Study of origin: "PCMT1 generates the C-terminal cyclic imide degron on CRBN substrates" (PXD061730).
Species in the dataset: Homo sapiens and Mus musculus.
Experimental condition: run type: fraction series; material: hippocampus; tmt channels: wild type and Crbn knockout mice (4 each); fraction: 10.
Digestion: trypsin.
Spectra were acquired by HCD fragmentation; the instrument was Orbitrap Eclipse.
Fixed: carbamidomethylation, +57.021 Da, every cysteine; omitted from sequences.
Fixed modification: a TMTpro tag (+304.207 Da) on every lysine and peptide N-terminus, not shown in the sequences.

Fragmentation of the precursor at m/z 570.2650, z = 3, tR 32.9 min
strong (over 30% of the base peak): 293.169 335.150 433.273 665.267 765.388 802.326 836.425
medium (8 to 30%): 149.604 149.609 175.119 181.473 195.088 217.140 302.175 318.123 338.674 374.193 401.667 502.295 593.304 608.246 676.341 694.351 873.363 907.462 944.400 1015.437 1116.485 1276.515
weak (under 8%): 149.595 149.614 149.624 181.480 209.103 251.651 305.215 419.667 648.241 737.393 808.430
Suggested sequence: QCTAAAHGGSECR - very high
Formula: C60[13C]7H110N22[15N]2O24S2; Explained intensity: 78%; Backbone bonds with an ion: 10 of 12; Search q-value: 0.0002; Precursor neutral mass: 1707.773 Da
Fragment matches:
175.119	y1 +R
335.150	y2 +C
608.246	y5 +GSE
665.267	y6 +G
802.326	y7 +H
401.667	y7(2+)
873.363	y8 +A
944.400	y9 +A
1015.437	y10 +A
1116.485	y11 +T
1276.515	y12 +C
433.273	b1 +Q
593.304	b2 +C
694.351	b3 +T
765.388	b4 +A
836.425	b5 +A
907.462	b6 +A
318.123	y2-NH3
648.241	y6-NH3
676.341	b3-H2O
737.393	a4
808.430	a5
195.088	int HG
209.103	int AH
305.215	intact tag